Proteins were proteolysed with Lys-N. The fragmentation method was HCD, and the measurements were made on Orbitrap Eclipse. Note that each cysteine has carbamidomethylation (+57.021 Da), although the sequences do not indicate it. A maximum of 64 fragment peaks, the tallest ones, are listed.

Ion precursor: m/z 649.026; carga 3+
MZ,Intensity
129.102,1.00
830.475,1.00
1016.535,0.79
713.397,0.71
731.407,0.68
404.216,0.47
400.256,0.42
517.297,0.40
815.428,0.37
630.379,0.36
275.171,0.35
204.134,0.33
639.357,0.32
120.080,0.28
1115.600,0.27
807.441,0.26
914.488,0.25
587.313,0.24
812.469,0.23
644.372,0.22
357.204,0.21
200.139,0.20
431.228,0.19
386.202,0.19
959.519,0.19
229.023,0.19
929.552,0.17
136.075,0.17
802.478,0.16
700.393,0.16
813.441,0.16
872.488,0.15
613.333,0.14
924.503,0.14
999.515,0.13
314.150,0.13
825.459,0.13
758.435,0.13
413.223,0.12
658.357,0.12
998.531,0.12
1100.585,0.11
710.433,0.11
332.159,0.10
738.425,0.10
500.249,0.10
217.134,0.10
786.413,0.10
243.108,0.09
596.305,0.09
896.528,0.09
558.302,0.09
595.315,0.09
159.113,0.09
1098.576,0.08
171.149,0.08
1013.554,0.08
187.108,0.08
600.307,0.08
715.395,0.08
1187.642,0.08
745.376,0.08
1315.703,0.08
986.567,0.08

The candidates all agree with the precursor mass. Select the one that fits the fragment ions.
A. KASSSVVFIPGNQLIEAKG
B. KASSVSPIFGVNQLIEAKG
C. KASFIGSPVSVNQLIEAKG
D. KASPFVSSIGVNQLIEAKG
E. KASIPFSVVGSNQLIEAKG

Candidate E, KASIPFSVVGSNQLIEAKG.

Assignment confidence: fairly confident, 90%
Ion assignments: y2 (204.134); y3 (275.171); y4 (404.216); y5 (517.297); y6 (630.379); y7 (758.435); y8 (872.488); y9 (959.519); y10 (1016.535); y11 (1115.600); y11^2 (558.302); b2 (200.139); b4 (400.256); b6 (644.372); b7 (731.407); b8 (830.475); b9 (929.552); b10 (986.567); b12 (1187.642); b13 (1315.703); b13^2 (658.357); y2-NH3 (187.108); y4-H2O (386.202); y10-H2O (998.531); y10-NH3 (999.515); y10-NH3^2 (500.249); y11-NH3 (1098.576); b7-H2O (713.397); b7-H2O^2 (357.204); b8-H2O (812.469); b8-NH3 (813.441); a8 (802.478); int(NQ) (243.108); int(PFS-H2O) (314.150); int(PFS) (332.159); int(PFSV) (431.228); immonium F (120.080)